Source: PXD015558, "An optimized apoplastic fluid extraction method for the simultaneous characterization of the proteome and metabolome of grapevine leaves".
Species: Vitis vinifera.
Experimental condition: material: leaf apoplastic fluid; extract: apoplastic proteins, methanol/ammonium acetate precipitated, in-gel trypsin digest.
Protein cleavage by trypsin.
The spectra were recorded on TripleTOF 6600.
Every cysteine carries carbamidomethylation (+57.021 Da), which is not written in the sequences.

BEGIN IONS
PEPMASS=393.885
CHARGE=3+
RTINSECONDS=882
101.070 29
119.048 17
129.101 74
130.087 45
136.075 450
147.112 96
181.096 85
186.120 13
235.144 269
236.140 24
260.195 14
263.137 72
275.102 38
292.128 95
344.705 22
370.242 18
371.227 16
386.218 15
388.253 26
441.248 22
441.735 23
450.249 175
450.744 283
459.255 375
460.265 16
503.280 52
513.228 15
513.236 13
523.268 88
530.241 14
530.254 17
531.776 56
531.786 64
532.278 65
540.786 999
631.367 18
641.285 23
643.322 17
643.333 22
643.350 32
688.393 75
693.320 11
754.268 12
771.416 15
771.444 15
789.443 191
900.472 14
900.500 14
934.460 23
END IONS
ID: VYQTGKDQIK
Estimated confidence: 99%
Molecular formula: C52H86N14O17
Theoretical neutral mass: 1178.6295 Da
Explained intensity: 85%
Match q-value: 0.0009
Observed mass: 1178.633 Da
Fragment matches: immonium Q = 101.07, y1-H2O = 129.10, y1-NH3 = 130.09, immonium Y = 136.08, y1 = 147.11, y3-NH3++ = 186.12, a2 = 235.14, y2 = 260.20, b2 = 263.14, int(YQ) = 292.13, y6++ = 344.71, y3-H2O = 370.24, y3-NH3 = 371.23, y7-H2O++ = 386.22, y3 = 388.25, y8-H2O++ = 450.25, y8-NH3++ = 450.74, y8++ = 459.26, y4 = 503.28, y9-H2O++ = 531.78, y9-H2O++ M+1 = 532.28, y9++ = 540.79, y6 = 688.39, y7 = 789.44, y8-NH3 = 900.47